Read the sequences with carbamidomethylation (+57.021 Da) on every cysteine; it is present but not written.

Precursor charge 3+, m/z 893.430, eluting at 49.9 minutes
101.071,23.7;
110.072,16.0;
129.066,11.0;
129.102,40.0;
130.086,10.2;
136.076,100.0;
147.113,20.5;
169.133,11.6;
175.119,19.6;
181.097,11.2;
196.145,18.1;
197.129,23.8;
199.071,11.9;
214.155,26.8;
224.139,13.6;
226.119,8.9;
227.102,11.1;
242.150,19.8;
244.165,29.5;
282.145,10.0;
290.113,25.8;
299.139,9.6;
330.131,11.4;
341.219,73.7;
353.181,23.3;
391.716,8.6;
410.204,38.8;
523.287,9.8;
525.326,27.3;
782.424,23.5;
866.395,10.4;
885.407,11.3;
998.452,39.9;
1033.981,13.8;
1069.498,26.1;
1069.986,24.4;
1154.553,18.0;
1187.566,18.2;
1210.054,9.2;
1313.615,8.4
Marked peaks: a1 at 101.071; int AG at 129.066; y1 at 175.119; a2 at 214.155; b2-18 at 224.139; int PE at 227.102; b2 at 242.150; b3-17 at 353.181; y6^2 at 391.716; b4-17 at 410.204; b5-17 at 523.287; y4 at 525.326; y6 at 782.424; y15^2 at 885.407; y17^2 at 998.452; y18^2 at 1033.981; y19^2 at 1069.498; y9 at 1154.553; y22-17^2 at 1210.054
Suggested sequence: QLQGLAAPEAGTQEEQEDQEPRPR as its M+1 isotope [moderate, 80%]; alternatively QLQ[+0.9840]GLAAPEAGTQEEQEDQEPRPR [very low, 10%]
The 1 Da shift has two readings: isotope or deamidation.
Protein match: Cytosolic endo-beta-N-acetylglucosaminidase (ENGASE, Q8NFI3) | Species: Homo sapiens | Measured neutral mass: 2677.268 Da (M+1 peak)

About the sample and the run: Material from Homo sapiens was analysed. Conditions of this sample: material: peripheral blood mononuclear cells; treatment: inflammatory stimulation; extract: nuclear proteins; method: Q Exactive LC-MS/MS. Cleaved with trypsin. The method of fragmentation was HCD.